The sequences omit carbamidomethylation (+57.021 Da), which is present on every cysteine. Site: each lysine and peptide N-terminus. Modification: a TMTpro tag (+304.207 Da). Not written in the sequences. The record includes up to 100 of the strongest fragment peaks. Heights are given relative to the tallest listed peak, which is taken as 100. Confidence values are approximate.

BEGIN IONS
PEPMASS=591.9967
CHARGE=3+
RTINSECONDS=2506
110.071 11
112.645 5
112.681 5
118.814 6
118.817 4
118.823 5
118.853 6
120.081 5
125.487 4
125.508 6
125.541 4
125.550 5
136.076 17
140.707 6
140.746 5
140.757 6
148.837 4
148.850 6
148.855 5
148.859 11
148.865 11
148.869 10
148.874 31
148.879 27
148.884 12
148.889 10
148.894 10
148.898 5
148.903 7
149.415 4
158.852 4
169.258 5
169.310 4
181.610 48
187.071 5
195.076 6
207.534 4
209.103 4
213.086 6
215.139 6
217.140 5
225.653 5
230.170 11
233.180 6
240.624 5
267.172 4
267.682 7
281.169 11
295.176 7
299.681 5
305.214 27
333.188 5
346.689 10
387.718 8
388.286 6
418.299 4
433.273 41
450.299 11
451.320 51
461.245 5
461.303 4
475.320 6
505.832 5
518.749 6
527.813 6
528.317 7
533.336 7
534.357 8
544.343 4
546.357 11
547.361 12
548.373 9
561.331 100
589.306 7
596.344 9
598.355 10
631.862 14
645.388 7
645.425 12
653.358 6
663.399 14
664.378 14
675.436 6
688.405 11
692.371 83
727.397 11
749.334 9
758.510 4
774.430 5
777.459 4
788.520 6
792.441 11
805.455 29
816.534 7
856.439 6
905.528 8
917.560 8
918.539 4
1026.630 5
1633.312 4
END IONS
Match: QQMILEEM[Oxidation]K (99%)
Chemical formula: C64[13C]14H134N14[15N]4O23S2; Calculated monoisotopic mass: 1772.9662 Da; Mass error: +1.2 ppm; Backbone bonds with an ion: 8 of 8; Residues whose order the peaks leave open: none
Peak identities: y1 = 451.320 | y2 = 598.355 | y2++ = 299.681 | y3 = 727.397 | y4 = 856.439 | b1 = 433.273 | b2 = 561.331 | b3 = 692.371 | b4 = 805.455 | b5 = 918.539 | y2-CH4SO = 534.357 | y2-CH4SO++ = 267.682 | y3-CH4SO = 663.399 | y4-CH4SO = 792.441 | y5-CH4SO = 905.528 | a2 = 533.336 | a3 = 664.378 | a4 = 777.459 | intact tag = 305.214
Likely interfering peptide: VASLLEHHALQLCQQTGR, 4+, precursor 592.07. Ions: y3 = 333.188 | y4 = 461.245 | b2 = 475.320 | y5 = 589.306 | b4 = 675.436 | y6 = 749.334 | b5 = 788.520 | b6 = 917.560

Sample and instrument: The sample under study is from Homo sapiens. Experimental condition: material: Merkel cell carcinoma cells. Enzymatic digestion was performed using trypsin. MS/MS on Orbitrap Eclipse, fragmentation by HCD.